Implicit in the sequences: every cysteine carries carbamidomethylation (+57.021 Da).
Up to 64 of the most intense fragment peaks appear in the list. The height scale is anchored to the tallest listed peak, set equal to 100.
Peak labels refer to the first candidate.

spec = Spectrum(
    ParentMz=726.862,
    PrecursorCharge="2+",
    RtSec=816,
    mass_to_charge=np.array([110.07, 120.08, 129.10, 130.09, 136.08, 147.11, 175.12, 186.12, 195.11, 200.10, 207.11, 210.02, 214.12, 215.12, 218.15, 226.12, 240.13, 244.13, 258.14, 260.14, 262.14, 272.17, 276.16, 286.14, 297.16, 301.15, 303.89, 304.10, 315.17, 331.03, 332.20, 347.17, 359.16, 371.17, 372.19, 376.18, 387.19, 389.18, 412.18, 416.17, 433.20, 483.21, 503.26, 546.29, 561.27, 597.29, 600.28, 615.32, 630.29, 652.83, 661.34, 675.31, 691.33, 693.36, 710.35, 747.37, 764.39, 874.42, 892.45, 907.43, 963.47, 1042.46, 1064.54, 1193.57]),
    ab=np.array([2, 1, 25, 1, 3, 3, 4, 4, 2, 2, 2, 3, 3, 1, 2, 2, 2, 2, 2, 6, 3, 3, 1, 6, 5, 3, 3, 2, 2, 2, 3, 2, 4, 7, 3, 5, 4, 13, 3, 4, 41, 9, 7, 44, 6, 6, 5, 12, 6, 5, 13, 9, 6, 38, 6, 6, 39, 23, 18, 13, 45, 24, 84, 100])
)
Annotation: {"1193.57": "y11", "1064.54": "y10", "546.29": "y5", "433.20": "y4", "764.39": "y7", "693.36": "y6", "129.10": "y1-H2O", "892.45": "y8", "661.34": "y12^2+", "907.43": "b8", "389.18": "b3", "371.17": "b3-H2O", "747.37": "y7-NH3", "260.14": "b2", "561.27": "b5", "597.29": "y11^2+", "652.83": "y12-NH3^2+", "376.18": "y3", "416.17": "y4-NH3", "359.16": "y3-NH3", "262.14": "y2", "332.20": "int AFI", "147.11": "y1", "372.19": "int TAQA", "301.15": "int TAQ", "240.13": "int KE-H2O", "347.17": "int QAF", "258.14": "int KE", "200.10": "int AQ", "244.13": "y2-H2O", "120.08": "Imm-F", "130.09": "y1-NH3"}
Hits:
#1 MKETAQAFIGNDK: confident
Modifications: none; Elemental formula: C62H101N17O21S; Calculated mass: 1451.7079 Da; Intensity explained: 71%; Backbone bonds with an ion: 11 of 12

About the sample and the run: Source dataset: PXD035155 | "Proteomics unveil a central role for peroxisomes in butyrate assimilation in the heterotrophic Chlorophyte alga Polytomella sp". The sample comes from Polytomella sp. SAG 198.80. Conditions of this sample: strain: SAG 198.80; material: cells; medium: HBP medium with butyrate (1 gC/L); time: exponential growth phase. Enzyme: trypsin. The mass spectrometer used for acquisition was Q Exactive HF.